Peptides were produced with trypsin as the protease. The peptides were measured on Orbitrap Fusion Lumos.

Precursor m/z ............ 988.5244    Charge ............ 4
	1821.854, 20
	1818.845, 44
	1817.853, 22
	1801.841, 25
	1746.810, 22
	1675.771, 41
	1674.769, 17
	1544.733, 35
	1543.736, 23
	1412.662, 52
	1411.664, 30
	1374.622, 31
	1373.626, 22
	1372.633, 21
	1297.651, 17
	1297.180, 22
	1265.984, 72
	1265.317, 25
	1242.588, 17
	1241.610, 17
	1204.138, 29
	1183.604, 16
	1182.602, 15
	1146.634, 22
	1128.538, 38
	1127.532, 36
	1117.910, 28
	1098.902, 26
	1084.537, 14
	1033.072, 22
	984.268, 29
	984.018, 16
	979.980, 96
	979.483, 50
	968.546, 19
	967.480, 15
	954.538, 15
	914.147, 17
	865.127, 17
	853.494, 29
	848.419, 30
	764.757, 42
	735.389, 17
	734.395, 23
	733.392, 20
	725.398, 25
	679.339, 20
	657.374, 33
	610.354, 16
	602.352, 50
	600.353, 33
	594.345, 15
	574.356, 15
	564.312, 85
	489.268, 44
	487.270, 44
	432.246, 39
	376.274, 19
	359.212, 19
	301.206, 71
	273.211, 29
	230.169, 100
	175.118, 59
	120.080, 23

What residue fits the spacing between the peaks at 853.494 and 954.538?
Taking the difference yields 101.044, in agreement with threonine (T), residue mass 101.048.

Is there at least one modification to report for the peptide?
Yes. Modification(s): a TMT 6/10/11-plex tag on the N-terminus, a TMT 6/10/11-plex tag on K16 and a TMT 6/10/11-plex tag on K27.

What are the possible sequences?
[+229.1629]-EQIGPVTQEFWDNLEK[+229.1629]ETEVLRQEMSK[+229.1629]
Posterior probability: 0.99

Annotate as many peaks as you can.
* 376.274 = y1
* 594.345 = y3
* 610.354 = y8^2+
* 725.398 = y10^2+
* 968.546 = y12^2+
* 1033.072 = y13^2+
* 1146.634 = y15^2+
* 764.757 = y15^3+
* 1204.138 = y16^2+
* 1297.180 = y17^2+
* 865.127 = y17^3+
* 914.147 = y18^3+
* 1098.902 = y23^3+
* 1117.910 = y24^3+
* 359.212 = b1
* 487.270 = b2
* 600.353 = b3
* 657.374 = b4
* 853.494 = b6
* 954.538 = b7
* 984.018 = p-H2O^4+
* 984.268 = p-NH3^4+
* 120.080 = immonium F
* 230.169 = tag ion

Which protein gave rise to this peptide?
Apolipoprotein A-I (APOA1, A0ABI7YH13), residues 135 to 161.

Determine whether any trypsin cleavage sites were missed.
2, located after K16 and R22.

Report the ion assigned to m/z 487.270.
The peak at m/z 487.270 belongs to b2, i.e. the first 2 residues (EQ), charge 1+.

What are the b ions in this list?
b1, b2, b3, b4, b6 and b7.